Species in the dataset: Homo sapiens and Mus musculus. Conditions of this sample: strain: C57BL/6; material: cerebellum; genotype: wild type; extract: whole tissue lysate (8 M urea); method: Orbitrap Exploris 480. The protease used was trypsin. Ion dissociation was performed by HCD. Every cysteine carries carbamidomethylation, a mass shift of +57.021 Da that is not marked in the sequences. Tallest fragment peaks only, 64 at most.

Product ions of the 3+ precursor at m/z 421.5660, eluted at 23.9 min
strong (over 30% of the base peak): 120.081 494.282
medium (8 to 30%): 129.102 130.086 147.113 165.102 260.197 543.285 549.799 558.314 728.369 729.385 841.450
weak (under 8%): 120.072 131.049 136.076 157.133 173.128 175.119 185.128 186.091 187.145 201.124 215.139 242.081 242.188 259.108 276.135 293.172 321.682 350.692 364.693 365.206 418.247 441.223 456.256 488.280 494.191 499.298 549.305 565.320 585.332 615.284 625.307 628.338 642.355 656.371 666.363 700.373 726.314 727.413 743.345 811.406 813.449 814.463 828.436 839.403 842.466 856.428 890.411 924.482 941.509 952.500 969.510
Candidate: FQGGREASGILK - 90%
Mods: none
Intensity explained: 51%
Cleavages seen: 5 of 11
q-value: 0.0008
Precursor neutral mass: 1261.676 Da
Order not shown by the fragments: G3-G9
Ions assigned:
immonium F	120.081
y_1-H2O	129.102
y_1-NH3	130.086
y_1	147.113
y_3(2+)	187.145
y_2-H2O	242.188
b_2-NH3	259.108
y_2	260.197
b_2	276.135
y_10(2+)	494.282
y_11-H2O(2+)	549.305
y_11(2+)	558.314
b_9	890.411